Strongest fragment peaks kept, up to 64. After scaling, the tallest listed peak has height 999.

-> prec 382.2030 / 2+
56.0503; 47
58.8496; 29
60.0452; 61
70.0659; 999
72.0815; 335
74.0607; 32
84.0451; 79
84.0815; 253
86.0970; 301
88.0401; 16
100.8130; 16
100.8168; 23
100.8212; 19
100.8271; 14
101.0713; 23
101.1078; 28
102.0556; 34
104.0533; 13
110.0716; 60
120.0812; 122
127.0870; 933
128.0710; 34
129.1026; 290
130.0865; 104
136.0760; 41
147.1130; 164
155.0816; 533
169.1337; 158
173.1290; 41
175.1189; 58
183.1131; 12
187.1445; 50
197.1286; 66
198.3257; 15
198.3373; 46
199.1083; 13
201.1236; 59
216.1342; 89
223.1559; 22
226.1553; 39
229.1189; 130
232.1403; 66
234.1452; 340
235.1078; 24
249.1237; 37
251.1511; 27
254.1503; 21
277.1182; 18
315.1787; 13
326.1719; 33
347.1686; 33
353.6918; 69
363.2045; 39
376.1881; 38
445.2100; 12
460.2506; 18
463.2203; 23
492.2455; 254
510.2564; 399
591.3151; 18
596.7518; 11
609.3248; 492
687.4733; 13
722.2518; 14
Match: GPVEFSK (99%)
Modifications: none; Calculated monoisotopic mass: 762.3912 Da; Explained intensity: 85%; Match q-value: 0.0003; Residues whose order the peaks leave open: E4-F5
Peaks accounted for:
* 70.0659 = imm P
* 127.0870 = a2
* 155.0816 = b2
* 609.3248 = y5
* 510.2564 = y4
* 234.1452 = y2
* 72.0815 = imm V
* 129.1026 = y1-H2O
* 492.2455 = y4-H2O
* 84.0815 = imm K-NH3
* 147.1130 = y1
* 169.1337 = int(PV-CO)
* 229.1189 = int(VE)
* 120.0812 = imm F
* 130.0865 = y1-NH3
* 216.1342 = y2-H2O
* 84.0451 = imm E-H2O
* 353.6918 = y6 2+
* 197.1286 = int(PV)
* 60.0452 = imm S
* 201.1236 = int(VE-CO)
* 226.1553 = a3
* 363.2045 = y3-H2O
* 376.1881 = int(VEF)
* 249.1237 = int(EF-CO)
* 102.0556 = imm E
* 326.1719 = int(PVE)
* 101.1078 = imm K
* 235.1078 = int(FS)
* 463.2203 = int(VEFS)
* 254.1503 = b3
* 277.1182 = int(EF)
* 591.3151 = y5-H2O

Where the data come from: Sample organism: Schistosoma mansoni. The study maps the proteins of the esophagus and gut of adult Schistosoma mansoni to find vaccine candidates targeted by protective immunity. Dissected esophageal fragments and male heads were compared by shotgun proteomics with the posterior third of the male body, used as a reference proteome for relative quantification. The sample: material: esophageal fragment; time: adult, 45 days after mouse infection. Protease: trypsin.